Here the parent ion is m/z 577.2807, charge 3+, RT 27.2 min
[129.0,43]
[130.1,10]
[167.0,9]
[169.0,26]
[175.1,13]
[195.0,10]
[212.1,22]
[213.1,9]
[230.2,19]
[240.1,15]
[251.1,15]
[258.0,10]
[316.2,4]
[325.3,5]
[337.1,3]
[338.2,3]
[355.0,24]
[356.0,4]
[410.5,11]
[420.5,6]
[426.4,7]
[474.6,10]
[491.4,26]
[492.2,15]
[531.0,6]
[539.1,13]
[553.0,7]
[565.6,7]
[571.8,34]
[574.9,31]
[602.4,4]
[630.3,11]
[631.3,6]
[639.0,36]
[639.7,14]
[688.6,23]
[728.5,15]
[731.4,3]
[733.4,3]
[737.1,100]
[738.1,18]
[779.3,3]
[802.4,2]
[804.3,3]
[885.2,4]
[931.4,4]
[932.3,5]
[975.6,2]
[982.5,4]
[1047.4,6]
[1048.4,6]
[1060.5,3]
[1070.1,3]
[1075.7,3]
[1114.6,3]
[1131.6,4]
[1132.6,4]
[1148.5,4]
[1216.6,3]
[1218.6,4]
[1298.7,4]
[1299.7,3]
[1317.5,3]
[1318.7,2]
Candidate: QEPVKAEEGRDMANR
Confidence: firm, 99%
Other possibilities: none
Mods: none
Theoretical neutral mass: 1728.8213 Da
Share of listed intensity explained: 48%
Bond coverage: 9 of 14
Species: Danio rerio
Residues whose order the peaks leave open: Q1-E2, G9-D11, M12-N14
Marked peaks: 737.1 (y13²⁺), 639.0 (y11²⁺), 574.9 (y10²⁺), 491.4 (y4), 355.0 (b3), 688.6 (y12²⁺), 230.2 (a2), 240.1 (b2-H2O), 175.1 (y1), 539.1 (y9²⁺), 410.5 (y7²⁺), 630.3 (y11-NH3²⁺ or y11-H2O²⁺), 258.0 (b2), 474.6 (y8²⁺), 1148.5 (y10), 356.0 (b3 iso1), 337.1 (b3-H2O)

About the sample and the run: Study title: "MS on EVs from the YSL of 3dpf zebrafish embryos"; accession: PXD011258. Material from Danio rerio was analysed. Digestion of the proteins employed trypsin. MS2 spectra: HCD, acquired on LTQ Orbitrap. Fragment tolerance: 0.5 m/z.